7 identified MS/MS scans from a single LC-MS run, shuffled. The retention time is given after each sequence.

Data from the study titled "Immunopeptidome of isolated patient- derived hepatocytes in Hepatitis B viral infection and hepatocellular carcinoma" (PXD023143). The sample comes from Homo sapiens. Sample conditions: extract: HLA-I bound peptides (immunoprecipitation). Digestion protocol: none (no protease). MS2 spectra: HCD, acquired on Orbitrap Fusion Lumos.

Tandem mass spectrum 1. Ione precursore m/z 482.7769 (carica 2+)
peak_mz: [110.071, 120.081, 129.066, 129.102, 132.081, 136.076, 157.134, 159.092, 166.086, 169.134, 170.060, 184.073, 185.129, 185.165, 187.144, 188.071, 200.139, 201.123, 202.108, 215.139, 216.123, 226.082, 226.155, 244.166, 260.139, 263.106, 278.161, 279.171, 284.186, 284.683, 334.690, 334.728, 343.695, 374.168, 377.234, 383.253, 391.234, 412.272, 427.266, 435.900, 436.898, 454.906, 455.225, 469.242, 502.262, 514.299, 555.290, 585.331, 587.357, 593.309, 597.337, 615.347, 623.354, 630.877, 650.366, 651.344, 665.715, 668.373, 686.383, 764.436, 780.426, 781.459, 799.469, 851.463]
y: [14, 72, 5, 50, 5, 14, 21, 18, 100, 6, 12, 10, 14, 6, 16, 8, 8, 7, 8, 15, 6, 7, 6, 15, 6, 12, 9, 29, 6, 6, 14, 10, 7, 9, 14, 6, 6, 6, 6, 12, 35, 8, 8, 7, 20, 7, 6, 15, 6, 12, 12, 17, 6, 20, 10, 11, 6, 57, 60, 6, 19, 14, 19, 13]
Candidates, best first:
* LAKNSATLF 99%
What each peak is:
mz,ion
166.09,y1
279.17,y2
780.43,y7
851.46,y8
185.13,b2
427.27,b4
514.30,b5
585.33,b6
686.38,b7
343.70,b7^2+
799.47,b8
668.37,b7-18
334.69,b7-18^2+
781.46,b8-18
391.23,b8-18^2+
157.13,a2
187.14,int TL-28
200.14,int AK
215.14,int TL
374.17,int NSAT
120.08,F immonium
Retention time: 58.6 min

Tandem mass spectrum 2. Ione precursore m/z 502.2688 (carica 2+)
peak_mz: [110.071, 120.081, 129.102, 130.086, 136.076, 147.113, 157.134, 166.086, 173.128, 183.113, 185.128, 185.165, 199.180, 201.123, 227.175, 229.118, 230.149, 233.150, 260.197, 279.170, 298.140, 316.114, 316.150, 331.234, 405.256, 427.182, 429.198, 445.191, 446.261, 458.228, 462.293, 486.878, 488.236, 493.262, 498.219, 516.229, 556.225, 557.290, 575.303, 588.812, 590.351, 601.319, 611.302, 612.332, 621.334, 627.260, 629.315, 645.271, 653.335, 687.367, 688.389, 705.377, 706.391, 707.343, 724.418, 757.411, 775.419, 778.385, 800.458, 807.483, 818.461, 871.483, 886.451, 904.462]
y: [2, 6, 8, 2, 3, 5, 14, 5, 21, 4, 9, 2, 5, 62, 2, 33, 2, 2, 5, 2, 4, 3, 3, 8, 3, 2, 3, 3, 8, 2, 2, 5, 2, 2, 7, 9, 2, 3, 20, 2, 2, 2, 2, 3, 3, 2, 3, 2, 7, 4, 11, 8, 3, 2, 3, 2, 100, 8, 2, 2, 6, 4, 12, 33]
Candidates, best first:
* VESIEDALK 99%
What each peak is:
mz,ion
147.11,y1
260.20,y2
331.23,y3
446.26,y4
575.30,y5
688.39,y6
775.42,y7
904.46,y8
229.12,b2
316.15,b3
129.10,y1-18
130.09,y1-17
557.29,y5-18
757.41,y7-18
886.45,y8-18
298.14,b3-18
201.12,a2
493.26,prec-18^2+
157.13,int AL-28
185.13,int AL
316.11,int EDA
429.20,int IEDA
445.19,int SIED
Retention time: 58.7 min

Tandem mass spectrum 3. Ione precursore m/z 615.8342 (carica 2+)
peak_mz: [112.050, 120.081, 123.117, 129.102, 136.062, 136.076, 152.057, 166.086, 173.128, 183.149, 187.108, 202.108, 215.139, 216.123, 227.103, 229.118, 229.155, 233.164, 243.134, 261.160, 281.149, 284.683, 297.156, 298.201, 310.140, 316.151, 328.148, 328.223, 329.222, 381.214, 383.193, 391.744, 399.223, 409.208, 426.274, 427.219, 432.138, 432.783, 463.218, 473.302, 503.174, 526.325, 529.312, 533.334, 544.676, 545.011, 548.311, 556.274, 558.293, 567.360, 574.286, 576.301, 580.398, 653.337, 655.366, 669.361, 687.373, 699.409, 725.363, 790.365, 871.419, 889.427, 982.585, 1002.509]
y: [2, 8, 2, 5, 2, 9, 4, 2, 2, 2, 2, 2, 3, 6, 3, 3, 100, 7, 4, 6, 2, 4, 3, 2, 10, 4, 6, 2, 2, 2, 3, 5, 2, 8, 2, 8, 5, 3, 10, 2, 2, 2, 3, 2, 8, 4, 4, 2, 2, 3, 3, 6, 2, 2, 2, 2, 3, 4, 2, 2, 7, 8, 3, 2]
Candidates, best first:
* FLSDIPETVPL 99%
What each peak is:
mz,ion
229.16,y2
328.22,y3
655.37,y6
261.16,b2
463.22,b4
576.30,b5
1002.51,b9
558.29,b5-18
233.16,a2
548.31,a5
227.10,int PE
229.12,int DI
310.14,int PET-18
316.15,int LSD
328.15,int PET
427.22,int PETV
120.08,F immonium
Retention time: 93.8 min

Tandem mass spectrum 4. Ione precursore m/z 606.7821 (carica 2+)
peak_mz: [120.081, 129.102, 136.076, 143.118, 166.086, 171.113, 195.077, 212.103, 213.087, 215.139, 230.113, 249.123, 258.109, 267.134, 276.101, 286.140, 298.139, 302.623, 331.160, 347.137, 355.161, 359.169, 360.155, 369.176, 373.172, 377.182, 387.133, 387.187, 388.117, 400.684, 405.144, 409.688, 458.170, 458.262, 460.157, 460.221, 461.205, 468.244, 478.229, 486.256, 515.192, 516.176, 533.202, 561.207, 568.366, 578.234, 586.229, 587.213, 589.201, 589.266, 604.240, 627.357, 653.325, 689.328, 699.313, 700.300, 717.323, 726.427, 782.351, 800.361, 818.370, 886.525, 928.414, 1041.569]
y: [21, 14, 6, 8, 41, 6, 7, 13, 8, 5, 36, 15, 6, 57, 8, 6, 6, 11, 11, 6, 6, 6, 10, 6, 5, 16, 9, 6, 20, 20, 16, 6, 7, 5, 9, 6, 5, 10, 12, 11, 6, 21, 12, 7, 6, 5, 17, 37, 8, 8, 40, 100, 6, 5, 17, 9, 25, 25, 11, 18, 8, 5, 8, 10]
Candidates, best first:
* QEM(ox)QALTQTF 99%
What each peak is:
mz,ion
166.09,y1
267.13,y2
258.11,b2
405.14,b3
533.20,b4
604.24,b5
717.32,b6
818.37,b7
249.12,y2-18
377.18,y3-18
478.23,y4-18
387.13,b3-18
388.12,b3-17
515.19,b4-18
516.18,b4-17
586.23,b5-18
587.21,b5-17
653.33,b6-64
699.31,b6-18
700.30,b6-17
800.36,b7-18
928.41,b8-18
230.11,a2
689.33,a6
215.14,int LT
276.10,int M(ox)Q
331.16,int TQT
347.14,int M(ox)QA
460.22,int M(ox)QAL
120.08,F immonium
Retention time: 61.9 min

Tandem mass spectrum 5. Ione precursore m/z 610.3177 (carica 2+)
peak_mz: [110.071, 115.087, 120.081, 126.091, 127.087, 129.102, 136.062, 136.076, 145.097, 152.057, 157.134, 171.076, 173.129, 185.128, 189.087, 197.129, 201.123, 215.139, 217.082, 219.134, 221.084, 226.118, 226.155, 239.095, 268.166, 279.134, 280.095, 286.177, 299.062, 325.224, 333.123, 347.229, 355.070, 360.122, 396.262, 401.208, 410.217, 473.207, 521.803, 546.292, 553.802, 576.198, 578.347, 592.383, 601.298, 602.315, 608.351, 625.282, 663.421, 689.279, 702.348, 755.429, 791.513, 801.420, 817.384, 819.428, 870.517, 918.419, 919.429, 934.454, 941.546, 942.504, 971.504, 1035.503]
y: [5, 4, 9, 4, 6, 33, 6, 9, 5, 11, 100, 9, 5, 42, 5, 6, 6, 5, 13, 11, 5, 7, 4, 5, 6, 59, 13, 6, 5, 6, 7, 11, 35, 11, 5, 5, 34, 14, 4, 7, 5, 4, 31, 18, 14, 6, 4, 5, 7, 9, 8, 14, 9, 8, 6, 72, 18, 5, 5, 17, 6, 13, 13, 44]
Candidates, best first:
* AITDPDM(ox)IKTV 99%
What each peak is:
mz,ion
219.13,y2
347.23,y3
819.43,y7
410.22,y7^2+
934.45,y8
1035.50,y9
185.13,b2
286.18,b3
201.12,y2-18
755.43,y7-64
801.42,y7-18
971.50,y9-64
268.17,b3-18
157.13,a2
189.09,int TD-28
197.13,int IT-18
215.14,int IT
217.08,int TD
360.12,int PDM(ox)
473.21,int PDM(ox)I
601.30,int PDM(ox)IK
702.35,int PDM(ox)IKT
Retention time: 53.8 min

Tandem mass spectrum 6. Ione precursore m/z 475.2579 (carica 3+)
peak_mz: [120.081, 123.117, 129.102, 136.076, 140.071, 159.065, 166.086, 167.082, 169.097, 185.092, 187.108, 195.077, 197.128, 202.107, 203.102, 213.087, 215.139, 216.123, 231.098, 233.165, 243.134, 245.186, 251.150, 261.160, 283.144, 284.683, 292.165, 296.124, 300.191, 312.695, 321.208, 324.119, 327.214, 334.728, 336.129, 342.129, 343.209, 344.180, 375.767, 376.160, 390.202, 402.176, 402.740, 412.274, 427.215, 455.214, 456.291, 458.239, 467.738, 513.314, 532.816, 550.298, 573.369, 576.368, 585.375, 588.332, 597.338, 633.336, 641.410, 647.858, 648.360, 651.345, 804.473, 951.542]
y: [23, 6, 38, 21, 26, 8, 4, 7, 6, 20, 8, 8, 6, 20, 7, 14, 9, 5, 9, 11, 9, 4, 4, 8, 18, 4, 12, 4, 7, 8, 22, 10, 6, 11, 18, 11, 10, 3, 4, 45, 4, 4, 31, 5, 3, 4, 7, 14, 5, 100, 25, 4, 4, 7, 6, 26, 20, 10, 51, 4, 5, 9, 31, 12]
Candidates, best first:
* ETELFYKGIRPA 99%
What each peak is:
mz,ion
187.11,y2
343.21,y3
456.29,y4
513.31,y5
641.41,y6
321.21,y6^2+
804.47,y7
402.74,y7^2+
951.54,y8
532.82,y9^2+
597.34,y10^2+
647.86,y11^2+
231.10,b2
169.10,y2-18
312.70,y6-17^2+
588.33,y10-18^2+
213.09,b2-18
342.13,b3-18
455.21,b4-18
203.10,a2
215.14,int EL-28
233.17,int LF-28
243.13,int EL
261.16,int LF
292.17,int YK
327.21,int GIR
344.18,int TEL
390.20,int ELF
120.08,F immonium
136.08,Y immonium
648.36,y11^2+ 13C
Retention time: 59.5 min

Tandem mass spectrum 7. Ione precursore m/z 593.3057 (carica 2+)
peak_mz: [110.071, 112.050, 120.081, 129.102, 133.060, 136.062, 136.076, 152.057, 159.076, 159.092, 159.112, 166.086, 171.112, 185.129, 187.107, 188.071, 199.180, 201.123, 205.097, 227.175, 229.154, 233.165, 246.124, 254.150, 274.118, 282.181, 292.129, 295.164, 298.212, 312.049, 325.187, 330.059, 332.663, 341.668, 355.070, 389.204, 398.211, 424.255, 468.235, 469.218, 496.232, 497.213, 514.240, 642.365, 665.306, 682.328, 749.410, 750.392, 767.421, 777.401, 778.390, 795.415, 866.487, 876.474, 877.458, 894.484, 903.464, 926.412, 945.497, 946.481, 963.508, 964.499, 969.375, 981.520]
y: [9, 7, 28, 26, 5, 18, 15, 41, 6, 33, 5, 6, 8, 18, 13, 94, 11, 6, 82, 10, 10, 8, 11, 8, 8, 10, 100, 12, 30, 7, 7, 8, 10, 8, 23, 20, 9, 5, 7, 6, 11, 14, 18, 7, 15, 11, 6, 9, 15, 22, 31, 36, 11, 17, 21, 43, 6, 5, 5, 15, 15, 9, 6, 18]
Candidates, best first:
* QTFHPALVSW 99%
What each peak is:
mz,ion
205.10,y1
292.13,y2
514.24,b4
682.33,b6
341.67,b6^2+
795.42,b7
398.21,b7^2+
894.48,b8
981.52,b9
274.12,y2-18
496.23,b4-18
497.21,b4-17
665.31,b6-17
332.66,b6-18^2+
777.40,b7-18
778.39,b7-17
389.20,b7-18^2+
876.47,b8-18
877.46,b8-17
963.51,b9-18
767.42,a7
866.49,a8
159.11,int VS-28
185.13,int AL
187.11,int VS
282.18,int PAL
110.07,H immonium
120.08,F immonium
159.09,W immonium
Retention time: 77.6 min